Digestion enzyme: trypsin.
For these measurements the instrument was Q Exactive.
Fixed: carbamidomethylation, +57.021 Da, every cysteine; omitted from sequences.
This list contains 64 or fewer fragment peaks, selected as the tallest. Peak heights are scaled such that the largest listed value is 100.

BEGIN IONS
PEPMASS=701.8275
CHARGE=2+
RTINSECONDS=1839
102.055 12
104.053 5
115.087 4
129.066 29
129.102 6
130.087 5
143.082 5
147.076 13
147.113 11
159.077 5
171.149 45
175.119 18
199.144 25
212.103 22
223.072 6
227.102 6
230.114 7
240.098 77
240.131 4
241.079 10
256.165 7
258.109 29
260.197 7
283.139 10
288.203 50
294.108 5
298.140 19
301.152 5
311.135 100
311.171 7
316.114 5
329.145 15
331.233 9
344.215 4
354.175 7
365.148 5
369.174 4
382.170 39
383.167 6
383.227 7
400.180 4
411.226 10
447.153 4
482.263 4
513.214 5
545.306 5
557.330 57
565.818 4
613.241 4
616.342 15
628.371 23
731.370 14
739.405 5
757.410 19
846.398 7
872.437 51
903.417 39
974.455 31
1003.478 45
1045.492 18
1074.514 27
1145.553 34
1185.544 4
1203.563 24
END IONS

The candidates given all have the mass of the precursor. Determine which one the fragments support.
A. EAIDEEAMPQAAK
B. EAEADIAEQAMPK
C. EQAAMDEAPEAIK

EQAAMDEAPEAIK, option C. How many b and y ions match? 2 for A, 1 for B and 13 for C.

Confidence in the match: 99%
Peak assignments: 147.113 y1, 260.197 y2, 331.233 y3, 557.330 y5, 628.371 y6, 757.410 y7, 872.437 y8, 1003.478 y9, 1074.514 y10, 1145.553 y11, 258.109 b2, 329.145 b3, 400.180 b4, 129.102 y1-H2O, 130.087 y1-NH3, 739.405 y7-H2O, 240.098 b2-H2O, 241.079 b2-NH3, 311.135 b3-H2O, 382.170 b4-H2O, 513.214 b5-H2O, 102.055 a1, 230.114 a2, 301.152 a3, 115.087 int(AA-CO), 143.082 int(AA), 227.102 int(PE), 298.140 int(EAP), 316.114 int(DEA), 369.174 int(APEA), 411.226 int(PEAI), 447.153 int(AMDE), 104.053 immonium M
Apparently also in the isolation window: VVGTAAGDDAAADLR (2+), giving 175.119 y1, 199.144 b2, 256.165 b3, 288.203 y2, 545.306 y5, 616.342 y6, 731.370 y7, 846.398 y8, 903.417 y9, 974.455 y10, 1045.492 y11, 1203.563 y13